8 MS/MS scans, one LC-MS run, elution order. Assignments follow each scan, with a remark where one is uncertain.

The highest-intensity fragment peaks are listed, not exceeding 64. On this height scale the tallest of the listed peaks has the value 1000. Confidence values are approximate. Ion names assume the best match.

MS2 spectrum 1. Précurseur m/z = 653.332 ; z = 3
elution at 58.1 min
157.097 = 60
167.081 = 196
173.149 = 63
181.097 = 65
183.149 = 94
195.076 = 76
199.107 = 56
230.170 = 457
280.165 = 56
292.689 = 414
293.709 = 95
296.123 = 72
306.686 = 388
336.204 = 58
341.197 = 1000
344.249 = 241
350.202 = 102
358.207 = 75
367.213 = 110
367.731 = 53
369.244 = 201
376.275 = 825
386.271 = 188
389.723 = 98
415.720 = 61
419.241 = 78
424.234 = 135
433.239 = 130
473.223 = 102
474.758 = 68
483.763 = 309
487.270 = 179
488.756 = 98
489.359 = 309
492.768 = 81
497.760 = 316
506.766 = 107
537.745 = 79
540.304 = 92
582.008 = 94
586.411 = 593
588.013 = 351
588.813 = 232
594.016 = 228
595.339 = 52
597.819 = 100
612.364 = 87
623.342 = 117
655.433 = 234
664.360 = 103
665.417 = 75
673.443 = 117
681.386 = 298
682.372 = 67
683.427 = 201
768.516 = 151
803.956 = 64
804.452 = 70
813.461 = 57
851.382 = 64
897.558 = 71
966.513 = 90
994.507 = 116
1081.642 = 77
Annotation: 376.28 is y_1 +K(tmt), 489.36 is y_2 +I, 586.41 is y_3 +P, 293.71 is y_3^2, 386.27 is b_1 +(tmt)-R, 612.36 is b_3 +PE, 306.69 is b_3^2, 655.43 is y_4-H3PO4, 768.52 is y_5-H3PO4, 897.56 is y_6-H3PO4, 1081.64 is y_8-H3PO4, 595.34 is b_3-NH3, 681.39 is b_4-H3PO4, 341.20 is b_4-H3PO4^2, 389.72 is b_5-H3PO4^2, 433.24 is b_6-H3PO4^2, 473.22 is b_6-H2O^2, 994.51 is b_7-H3PO4, 497.76 is b_7-H3PO4^2, 537.75 is b_7-H2O^2, 230.17 is whole tag
Sequence: (tmt)-RPES(ph)PSEIS(ph)PIK(tmt)
Estimated probability: 98%
Order not fixed by the main ion series: P2-E3, S4-S9

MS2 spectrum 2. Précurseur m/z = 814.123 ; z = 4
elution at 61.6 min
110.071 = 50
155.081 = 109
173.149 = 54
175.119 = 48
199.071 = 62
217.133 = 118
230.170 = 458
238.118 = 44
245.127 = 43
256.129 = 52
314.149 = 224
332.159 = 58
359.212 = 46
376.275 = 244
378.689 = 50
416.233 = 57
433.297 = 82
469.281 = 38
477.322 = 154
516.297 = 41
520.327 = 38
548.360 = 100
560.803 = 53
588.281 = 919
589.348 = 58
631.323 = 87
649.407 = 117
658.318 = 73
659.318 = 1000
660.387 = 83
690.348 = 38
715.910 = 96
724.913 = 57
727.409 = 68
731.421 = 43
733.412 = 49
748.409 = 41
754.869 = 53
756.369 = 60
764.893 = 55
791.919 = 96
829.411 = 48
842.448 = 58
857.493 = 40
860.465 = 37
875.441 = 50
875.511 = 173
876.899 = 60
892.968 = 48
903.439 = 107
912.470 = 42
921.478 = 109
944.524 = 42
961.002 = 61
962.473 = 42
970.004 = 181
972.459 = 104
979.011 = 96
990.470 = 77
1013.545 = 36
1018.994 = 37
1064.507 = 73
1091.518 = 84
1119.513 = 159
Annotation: 376.28 is y_1 +K(tmt), 477.32 is y_2 +T, 548.36 is y_3 +A, 649.41 is y_4 +T, 416.23 is b_2 +(tmt)-GE, 588.28 is b_4 +GD, 659.32 is b_5 +A, 756.37 is b_6 +P, 903.44 is b_7 +F, 990.47 is b_8 +S, 1119.51 is b_9 +E, 857.49 is y_6-H2O, 944.52 is y_7-H3PO4, 1018.99 is y_17-H3PO4^2, 972.46 is b_8-H2O, 631.32 is a_5, 875.44 is a_7, 962.47 is a_8, 1091.52 is a_9, 155.08 is int(PG), 217.13 is int(PF-CO), 238.12 is int(PGT-H2O), 245.13 is int(PF), 256.13 is int(PGT), 314.15 is int(PFS-H2O), 332.16 is int(PFS), 230.17 is whole tag
Sequence: (tmt)-GEGDAPFSEPGTTSTQRPS(ph)S(ph)PETATK(tmt)
Estimated probability: 25%
Other contenders: (tmt)-GEGDAPFSEPGTTS(ph)TQRPSS(ph)PETATK(tmt) (20%); (tmt)-GEGDAPFSEPGTT(ph)STQRPSS(ph)PETATK(tmt) (15%); (tmt)-GEGDAPFSEPGT(ph)TSTQRPSS(ph)PETATK(tmt) (15%)
Positional isomers that this scan does not fully resolve.

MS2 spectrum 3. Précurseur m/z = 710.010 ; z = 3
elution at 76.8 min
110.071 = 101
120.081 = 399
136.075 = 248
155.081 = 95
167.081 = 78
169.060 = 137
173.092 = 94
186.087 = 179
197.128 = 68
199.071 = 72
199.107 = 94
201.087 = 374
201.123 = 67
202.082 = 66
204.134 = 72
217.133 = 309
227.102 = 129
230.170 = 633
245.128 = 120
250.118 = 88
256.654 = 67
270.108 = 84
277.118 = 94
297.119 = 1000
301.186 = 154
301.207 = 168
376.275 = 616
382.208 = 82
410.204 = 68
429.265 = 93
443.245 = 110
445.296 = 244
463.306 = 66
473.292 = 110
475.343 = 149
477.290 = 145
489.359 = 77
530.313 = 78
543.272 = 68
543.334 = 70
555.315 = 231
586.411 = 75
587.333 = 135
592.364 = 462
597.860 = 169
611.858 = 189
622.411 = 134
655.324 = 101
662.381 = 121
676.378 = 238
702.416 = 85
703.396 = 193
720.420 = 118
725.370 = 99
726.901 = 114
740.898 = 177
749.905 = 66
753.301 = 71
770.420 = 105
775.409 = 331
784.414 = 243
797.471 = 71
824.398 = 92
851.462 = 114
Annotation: 301.21 is b_1 +(tmt)-A, 429.27 is b_2 +Q, 530.31 is b_3 +T, 587.33 is b_4 +G, 797.47 is b_6 +PL, 477.29 is b_7^2 +R, 725.37 is b_11^2, 201.09 is y_2-H2O, 555.32 is b_9-H3PO4^2, 611.86 is b_10-H3PO4^2, 676.38 is b_11-H3PO4^2, 740.90 is b_12-H3PO4^2, 784.41 is b_13-H3PO4^2, 824.40 is b_13-H2O^2, 120.08 is F immonium, 230.17 is whole tag
Sequence: (tmt)-AQTGPLRSS(ph)LEESPFEA
Estimated probability: 65%
Other contenders: (tmt)-AQTGPLRS(ph)SLEESPFEA (35%)
Positional isomers that this scan does not fully resolve.

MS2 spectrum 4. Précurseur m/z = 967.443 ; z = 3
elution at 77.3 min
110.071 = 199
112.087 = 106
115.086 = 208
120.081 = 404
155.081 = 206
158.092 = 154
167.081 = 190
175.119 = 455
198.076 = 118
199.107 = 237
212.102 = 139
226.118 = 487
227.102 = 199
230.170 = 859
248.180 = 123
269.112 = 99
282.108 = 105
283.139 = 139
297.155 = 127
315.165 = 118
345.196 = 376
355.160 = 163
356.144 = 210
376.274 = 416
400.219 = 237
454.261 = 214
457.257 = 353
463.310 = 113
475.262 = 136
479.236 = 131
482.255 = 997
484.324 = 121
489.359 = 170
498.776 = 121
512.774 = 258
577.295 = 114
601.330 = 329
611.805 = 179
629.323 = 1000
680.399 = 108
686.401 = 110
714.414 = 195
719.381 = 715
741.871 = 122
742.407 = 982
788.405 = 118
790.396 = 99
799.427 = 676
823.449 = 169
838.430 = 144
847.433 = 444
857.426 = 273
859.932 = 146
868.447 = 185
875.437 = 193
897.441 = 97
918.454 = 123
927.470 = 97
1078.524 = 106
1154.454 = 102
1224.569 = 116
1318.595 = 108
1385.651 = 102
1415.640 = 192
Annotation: 175.12 is y_1 +R, 475.26 is y_4 +TQA, 719.38 is y_6 +PF, 345.20 is b_1 +(tmt)-D, 482.26 is b_2 +H, 629.32 is b_3 +F, 315.17 is b_3^2, 742.41 is b_4 +L, 799.43 is b_5 +G, 400.22 is b_5^2, 512.77 is b_7^2 +PQ, 577.30 is b_8^2 +E, 158.09 is y_1-NH3, 788.41 is y_7-H3PO4, 875.44 is y_8-H3PO4, 1318.60 is y_12-H3PO4, 1415.64 is y_13-H3PO4, 611.81 is b_9-H2O^2, 454.26 is a_2, 601.33 is a_3, 714.41 is a_4, 155.08 is int(GP), 199.11 is int(PE-CO), 226.12 is int(PQ), 227.10 is int(PE), 283.14 is int(GPQ), 355.16 is int(PQE), 356.14 is int(PEE), 110.07 is H immonium, 112.09 is R-NH3 immonium, 120.08 is F immonium, 230.17 is whole tag
Sequence: (tmt)-DHFLGPQESFPEENASS(ph)PFTQAR
Estimated probability: 80%
Other contenders: (tmt)-DHFLGPQES(ph)FPEENASSPFTQAR (15%)
Positional isomers that this scan does not fully resolve.

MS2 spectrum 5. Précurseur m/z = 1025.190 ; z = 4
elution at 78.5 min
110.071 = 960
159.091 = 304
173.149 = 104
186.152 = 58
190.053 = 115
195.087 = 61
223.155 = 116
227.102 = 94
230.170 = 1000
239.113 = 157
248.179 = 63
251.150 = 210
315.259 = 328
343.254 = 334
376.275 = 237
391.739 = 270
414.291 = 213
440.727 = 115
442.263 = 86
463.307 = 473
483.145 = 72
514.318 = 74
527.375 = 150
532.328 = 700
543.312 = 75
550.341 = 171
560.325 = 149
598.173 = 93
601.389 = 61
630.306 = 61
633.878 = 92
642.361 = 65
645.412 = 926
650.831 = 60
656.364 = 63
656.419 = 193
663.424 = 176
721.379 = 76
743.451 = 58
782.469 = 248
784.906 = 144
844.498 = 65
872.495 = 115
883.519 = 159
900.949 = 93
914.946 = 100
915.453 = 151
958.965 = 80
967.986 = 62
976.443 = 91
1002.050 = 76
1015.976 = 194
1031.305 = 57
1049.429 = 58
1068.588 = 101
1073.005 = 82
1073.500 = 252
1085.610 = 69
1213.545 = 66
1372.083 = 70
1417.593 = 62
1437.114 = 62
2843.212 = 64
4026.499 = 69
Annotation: 376.28 is y_1 +K(tmt), 463.31 is y_2 +S, 630.31 is y_3 +S(ph), 440.73 is y_5^2 +HL, 343.25 is b_1 +(tmt)-I, 414.29 is b_2 +A, 527.38 is b_3 +L, 656.42 is b_4 +E, 743.45 is b_5 +S, 872.50 is b_6 +E, 1085.61 is b_8 +GR, 543.31 is b_8^2, 656.36 is b_10^2 +PE, 784.91 is b_12^2 +EQ, 914.95 is b_14^2 +ME, 1015.98 is b_16^2 +SD, 1073.01 is b_17^2 +N, 223.16 is y_2-H2O^2, 532.33 is y_3-H3PO4, 645.41 is y_4-H3PO4, 782.47 is y_5-H3PO4, 391.74 is y_5-H3PO4^2, 883.52 is y_6-H3PO4, 442.26 is y_6-H3PO4^2, 1068.59 is b_8-NH3, 315.26 is a_1, 844.50 is a_6, 227.10 is int(PE), 239.11 is int(TH), 251.15 is int(HL), 110.07 is H immonium, 159.09 is W immonium, 230.17 is whole tag, 915.45 is b_14^2 M+1
Sequence: (tmt)-IALESEGRPEEQMESDNC(cam)S(ph)GGDDDWTHLS(ph)SK(tmt)
Estimated probability: 98%
Order not fixed by the main ion series: G7-R8, P9-E10, E11-Q12, M13-E14, S15-D16, C18-T26, H27-L28

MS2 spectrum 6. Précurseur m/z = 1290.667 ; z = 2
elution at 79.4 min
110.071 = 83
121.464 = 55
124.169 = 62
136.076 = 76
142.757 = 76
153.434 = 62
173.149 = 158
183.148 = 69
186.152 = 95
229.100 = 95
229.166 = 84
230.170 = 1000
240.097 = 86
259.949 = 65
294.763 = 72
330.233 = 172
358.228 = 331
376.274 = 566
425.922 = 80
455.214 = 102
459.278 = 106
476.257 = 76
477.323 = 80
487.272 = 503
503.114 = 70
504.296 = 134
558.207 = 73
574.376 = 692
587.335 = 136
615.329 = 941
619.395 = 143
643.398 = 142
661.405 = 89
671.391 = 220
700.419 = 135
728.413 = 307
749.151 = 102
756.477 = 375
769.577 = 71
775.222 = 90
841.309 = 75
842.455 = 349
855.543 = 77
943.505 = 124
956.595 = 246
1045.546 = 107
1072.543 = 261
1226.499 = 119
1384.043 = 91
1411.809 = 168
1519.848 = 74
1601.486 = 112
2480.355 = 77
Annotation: 376.27 is y_1 +K(tmt), 477.32 is y_2 +T, 574.38 is y_3 +P, 358.23 is b_1 +(tmt)-Q, 487.27 is b_2 +E, 615.33 is b_3 +Q, 728.41 is b_4 +I, 842.46 is b_5 +N, 943.51 is b_6 +T, 1072.54 is b_7 +E, 643.40 is y_4-H3PO4, 756.48 is y_5-H3PO4, 855.54 is y_6-H3PO4, 956.60 is y_7-H3PO4, 330.23 is a_1, 459.28 is a_2, 587.34 is a_3, 700.42 is a_4, 455.21 is int(PLED), 230.17 is whole tag
Sequence: (tmt)-QEQINTEPLEDTVLS(ph)PTK(tmt)
Estimated probability: 99%
Order not fixed by the main ion series: P8-S15

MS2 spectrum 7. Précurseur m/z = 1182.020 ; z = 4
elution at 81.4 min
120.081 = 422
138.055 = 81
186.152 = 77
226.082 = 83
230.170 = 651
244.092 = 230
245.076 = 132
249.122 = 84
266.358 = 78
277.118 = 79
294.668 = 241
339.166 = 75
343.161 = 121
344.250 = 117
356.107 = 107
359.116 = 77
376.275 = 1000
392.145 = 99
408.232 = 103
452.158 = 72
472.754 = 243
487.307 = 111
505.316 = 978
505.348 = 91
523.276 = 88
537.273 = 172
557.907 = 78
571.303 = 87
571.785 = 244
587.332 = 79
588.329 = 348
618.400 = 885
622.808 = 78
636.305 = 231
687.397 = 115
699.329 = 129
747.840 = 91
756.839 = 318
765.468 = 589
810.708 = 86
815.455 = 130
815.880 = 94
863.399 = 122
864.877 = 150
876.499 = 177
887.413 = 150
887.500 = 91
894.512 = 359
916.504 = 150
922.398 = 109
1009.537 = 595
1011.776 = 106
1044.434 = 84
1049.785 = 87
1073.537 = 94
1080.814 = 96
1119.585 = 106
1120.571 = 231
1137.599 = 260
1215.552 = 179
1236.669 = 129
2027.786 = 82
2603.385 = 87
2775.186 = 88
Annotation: 376.28 is y_1 +K(tmt), 505.32 is y_2 +E, 618.40 is y_3 +L, 765.47 is y_4 +F, 894.51 is y_5 +E, 1009.54 is y_6 +D, 1137.60 is y_7 +Q, 1236.67 is y_8 +V, 588.33 is b_3 +(tmt)-RSD, 294.67 is b_3^2, 687.40 is b_4 +V, 815.46 is b_5 +Q, 408.23 is b_5^2, 472.75 is b_6^2 +E, 1073.54 is b_7 +E, 537.27 is b_7^2, 1044.43 is b_23^3, 487.31 is y_2-H2O, 876.50 is y_5-H2O, 1119.59 is y_7-H2O, 1120.57 is y_7-NH3, 571.30 is b_3-NH3, 571.79 is b_8-H3PO4^2, 636.31 is b_9-H3PO4^2, 226.08 is int(NE-H2O), 244.09 is int(NE), 245.08 is int(ED), 249.12 is int(FE-CO), 277.12 is int(FE), 343.16 is int(DVQ), 359.12 is int(EDN), 392.15 is int(FED), 587.33 is int(DNK(tmt)), 120.08 is F immonium, 230.17 is whole tag
Sequence: (tmt)-RSDVQEES(ph)EGSDTDDNK(tmt)DS(ph)AAFEDNEVQDEFLEK(tmt)
Estimated probability: 30%
Other contenders: (tmt)-RSDVQEES(ph)EGS(ph)DTDDNK(tmt)DSAAFEDNEVQDEFLEK(tmt) (30%); (tmt)-RSDVQEES(ph)EGSDT(ph)DDNK(tmt)DSAAFEDNEVQDEFLEK(tmt) (25%)
Positional isomers that this scan does not fully resolve.

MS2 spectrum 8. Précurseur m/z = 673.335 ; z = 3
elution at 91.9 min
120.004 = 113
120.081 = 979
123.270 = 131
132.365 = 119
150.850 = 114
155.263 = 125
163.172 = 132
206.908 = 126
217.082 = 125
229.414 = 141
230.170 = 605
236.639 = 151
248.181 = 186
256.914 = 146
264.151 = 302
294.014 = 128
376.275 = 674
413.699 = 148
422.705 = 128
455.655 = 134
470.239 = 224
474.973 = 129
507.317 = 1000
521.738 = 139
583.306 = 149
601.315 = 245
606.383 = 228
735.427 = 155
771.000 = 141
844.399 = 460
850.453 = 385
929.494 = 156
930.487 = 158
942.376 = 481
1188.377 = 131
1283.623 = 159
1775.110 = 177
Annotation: 376.28 is y_1 +K(tmt), 507.32 is y_2 +M, 606.38 is y_3 +V, 735.43 is y_4 +E, 850.45 is y_5 +D, 942.38 is b_6, 601.32 is b_4-H3PO4, 844.40 is b_6-H3PO4, 230.17 is whole tag
Sequence: (tmt)-SSS(ph)QENLLDEVMK(tmt)
Estimated probability: 40%
Other contenders: (tmt)-SS(ph)SQENLLDEVMK(tmt) (35%); (tmt)-S(ph)SSQENLLDEVMK(tmt) (20%)
Positional isomers that this scan does not fully resolve.

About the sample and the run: Organism(s): Homo sapiens. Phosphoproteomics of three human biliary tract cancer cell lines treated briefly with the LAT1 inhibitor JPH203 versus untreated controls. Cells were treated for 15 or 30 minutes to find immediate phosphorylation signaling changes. Tryptic phosphopeptides enriched by Fe(III)-IMAC, TMT 10-plex labeled, mixed, high pH C18 fractionated; nano LC-MS/MS on Q Exactive, MS2-based TMT quantitation. The sample: material: biliary tract cancer cells; strain: KKU-100; time: 15 min; extract: Fe(III)-IMAC phosphopeptide enrichment. For digestion, trypsin was used. Spectra were acquired on Q Exactive.